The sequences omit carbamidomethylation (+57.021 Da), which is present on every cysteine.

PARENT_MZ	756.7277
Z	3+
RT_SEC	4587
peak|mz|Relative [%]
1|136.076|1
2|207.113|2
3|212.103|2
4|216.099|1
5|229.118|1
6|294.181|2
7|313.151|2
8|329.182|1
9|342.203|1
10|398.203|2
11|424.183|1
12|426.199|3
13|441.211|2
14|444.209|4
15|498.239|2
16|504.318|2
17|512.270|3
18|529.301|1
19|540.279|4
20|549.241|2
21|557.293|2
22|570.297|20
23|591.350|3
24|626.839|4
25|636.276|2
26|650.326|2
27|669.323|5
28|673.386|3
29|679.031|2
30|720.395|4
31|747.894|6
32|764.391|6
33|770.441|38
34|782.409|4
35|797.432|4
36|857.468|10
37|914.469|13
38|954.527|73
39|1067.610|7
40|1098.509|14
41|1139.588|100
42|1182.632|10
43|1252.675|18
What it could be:
1. YAPNTQVEILPQGHESPIFK (prob. 99%)
PTMs: none
Molecular formula: C104H158N26O31
Theoretical neutral mass: 2267.1586 Da
Mass error: +1.2 ppm
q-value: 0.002
Taxon: Homo sapiens
Precursor neutral mass: 2267.161 Da
Specificity: one end was not made by the enzyme
Order not fixed by the main ion series: Y1-Q6, E8-I9, P11-Q12, G13-H14, P17-I18, F19-K20
Ion assignments:
136.076,imm Y
207.113,a2
212.103,internal PN
216.099,internal NT
229.118,internal VE
294.181,y2
313.151,internal PNT
329.182,internal TQV
342.203,internal VEI
441.211,internal PNTQ
504.318,y4
540.279,internal PNTQV
549.241,internal PQGHE
570.297,y10^2
591.350,y5
626.839,y11^2
636.276,internal PQGHES
669.323,internal PNTQVE
720.395,y6
747.894,y13^2
797.432,y14^2
914.469,y8
1139.588,y10
1252.675,y11

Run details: The sample derives from Homo sapiens. Conditions of this sample: clinical group: ovarian cancer metastasis; extract: ECM enrichment, urea solubilization, trypsin digest. The digestion used trypsin. Tandem mass spectra were obtained on Q Exactive.